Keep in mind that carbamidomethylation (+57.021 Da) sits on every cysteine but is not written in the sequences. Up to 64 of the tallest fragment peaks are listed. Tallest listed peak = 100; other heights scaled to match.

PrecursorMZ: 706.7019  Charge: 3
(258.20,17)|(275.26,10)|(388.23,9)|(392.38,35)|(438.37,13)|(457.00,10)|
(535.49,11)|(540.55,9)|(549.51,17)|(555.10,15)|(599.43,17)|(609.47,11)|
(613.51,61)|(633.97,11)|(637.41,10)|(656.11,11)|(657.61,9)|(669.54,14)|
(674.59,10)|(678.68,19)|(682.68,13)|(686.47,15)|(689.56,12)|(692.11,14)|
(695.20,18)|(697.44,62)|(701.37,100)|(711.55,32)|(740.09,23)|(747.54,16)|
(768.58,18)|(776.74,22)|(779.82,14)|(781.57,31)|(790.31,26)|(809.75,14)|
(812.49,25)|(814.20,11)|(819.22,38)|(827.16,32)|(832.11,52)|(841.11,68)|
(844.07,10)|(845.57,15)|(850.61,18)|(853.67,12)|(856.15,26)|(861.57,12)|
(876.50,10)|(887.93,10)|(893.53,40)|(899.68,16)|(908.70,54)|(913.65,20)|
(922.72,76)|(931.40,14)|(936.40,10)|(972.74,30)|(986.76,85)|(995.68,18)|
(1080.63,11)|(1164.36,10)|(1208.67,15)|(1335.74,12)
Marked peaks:
275.26,y2
438.37,y3
697.44,y6
893.53,y8
1335.74,y12
392.38,b6^2
457.00,b7^2
549.51,b9^2
613.51,b10^2
711.55,b12^2
740.09,b13^2
841.11,b15^2
922.72,b16^2
986.76,b17^2
258.20,y2-NH3
876.50,y8-NH3
832.11,b15-H2O^2
913.65,b16-H2O^2
781.57,b14-H2O^2 or y14-H2O^2
790.31,y14^2 or b14^2
Possible peptides:
1. LRLREDENAQPVGTTYQK | 0.99
Modified residues: none | Elemental formula: C90H148N28O31 | Monoisotopic mass: 2117.0865 Da | Precursor error: -1.3 ppm | Intensity explained: 47% | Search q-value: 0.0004 | Protein: Drebrin isoform X1 (DBN1, A0ABM5FKS5)

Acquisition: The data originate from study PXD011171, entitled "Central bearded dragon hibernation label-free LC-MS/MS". The sample was prepared from Pogona vitticeps. The digest was prepared with trypsin. Measurements were performed with Orbitrap Fusion Lumos as the instrument. Fragment masses are of low resolution, good to about 0.5 m/z.